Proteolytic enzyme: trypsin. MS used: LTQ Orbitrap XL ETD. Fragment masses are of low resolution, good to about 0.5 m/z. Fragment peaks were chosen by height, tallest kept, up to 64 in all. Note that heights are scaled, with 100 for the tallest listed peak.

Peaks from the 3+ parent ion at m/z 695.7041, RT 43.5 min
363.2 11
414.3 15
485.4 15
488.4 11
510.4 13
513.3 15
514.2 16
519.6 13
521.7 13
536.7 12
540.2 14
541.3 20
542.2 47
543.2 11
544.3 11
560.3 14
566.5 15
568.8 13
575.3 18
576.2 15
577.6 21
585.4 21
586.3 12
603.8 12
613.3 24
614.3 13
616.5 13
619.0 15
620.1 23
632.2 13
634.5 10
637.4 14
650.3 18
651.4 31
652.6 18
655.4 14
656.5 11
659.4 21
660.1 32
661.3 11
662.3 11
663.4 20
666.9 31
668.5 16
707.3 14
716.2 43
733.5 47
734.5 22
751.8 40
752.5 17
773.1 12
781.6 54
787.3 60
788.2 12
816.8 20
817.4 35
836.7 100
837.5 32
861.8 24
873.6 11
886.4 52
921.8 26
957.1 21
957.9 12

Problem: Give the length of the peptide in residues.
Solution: 20 residues.

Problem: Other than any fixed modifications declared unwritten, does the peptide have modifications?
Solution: Yes - carbamidomethylation on C16.

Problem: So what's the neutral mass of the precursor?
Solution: Computed: 2084.090 Da. Method: (m/z − 1.00728) × 3.

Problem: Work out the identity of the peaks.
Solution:
- y3+, 363.2
- y6+, 733.5
- y11++, 659.4
- y12++, 716.2
- y13++, 751.8
- y14++, 787.3
- y15++, 836.7
- y16++, 886.4
- y18++, 957.1
- b5+, 414.3
- b8+, 655.4
- b12++, 577.6
- b6+ or b11++, 513.3
- y6+ isotope, 734.5

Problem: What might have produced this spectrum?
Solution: ATAAVVAAIKEQAQPC(cam)LDTK
Probability correct: 0.99

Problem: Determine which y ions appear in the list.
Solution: y3, y6, y11, y12, y13, y14, y15, y16 and y18.

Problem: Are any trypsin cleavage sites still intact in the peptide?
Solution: It contains 1, located after K10.

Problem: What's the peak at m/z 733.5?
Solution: The signal at m/z 733.5 corresponds to y6+, namely the last 6 residues (PCLDTK), charge 1+.

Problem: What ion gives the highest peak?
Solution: m/z 836.7: y15++, the last 15 residues (VAAIKEQAQPCLDTK), charge 2+.